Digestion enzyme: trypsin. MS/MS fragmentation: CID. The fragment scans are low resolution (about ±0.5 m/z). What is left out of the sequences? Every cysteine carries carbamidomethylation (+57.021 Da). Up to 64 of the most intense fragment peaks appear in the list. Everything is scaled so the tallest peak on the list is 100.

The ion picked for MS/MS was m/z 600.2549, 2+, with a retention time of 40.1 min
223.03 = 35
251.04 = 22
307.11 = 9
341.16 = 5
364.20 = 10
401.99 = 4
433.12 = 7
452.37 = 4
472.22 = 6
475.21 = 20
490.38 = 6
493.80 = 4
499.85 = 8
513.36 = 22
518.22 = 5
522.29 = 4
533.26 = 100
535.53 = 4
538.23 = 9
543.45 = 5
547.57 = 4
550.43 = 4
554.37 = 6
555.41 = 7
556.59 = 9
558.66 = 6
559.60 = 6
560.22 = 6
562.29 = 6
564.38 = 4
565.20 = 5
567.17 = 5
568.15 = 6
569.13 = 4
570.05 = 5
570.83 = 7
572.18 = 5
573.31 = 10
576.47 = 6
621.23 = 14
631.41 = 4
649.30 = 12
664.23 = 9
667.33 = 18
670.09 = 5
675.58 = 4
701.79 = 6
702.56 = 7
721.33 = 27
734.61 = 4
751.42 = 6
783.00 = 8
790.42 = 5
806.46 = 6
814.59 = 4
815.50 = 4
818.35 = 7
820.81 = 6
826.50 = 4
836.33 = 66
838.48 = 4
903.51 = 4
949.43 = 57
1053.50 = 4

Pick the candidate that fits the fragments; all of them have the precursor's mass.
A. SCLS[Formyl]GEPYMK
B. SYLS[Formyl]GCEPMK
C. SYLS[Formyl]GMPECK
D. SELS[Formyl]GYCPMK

(C)
Matched b and y ions stand at 5 for A, 9 for B, 12 for C and 3 for D.

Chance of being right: 90%
Ion assignments:
223.03,a2
251.04,b2
307.11,y2
364.20,b3
475.21,y8++
518.22,b5-H2O
533.26,y4
649.30,b6-H2O
664.23,y5
667.33,b6
721.33,y6
818.35,y7-H2O
836.33,y7
949.43,y8
1053.50,b9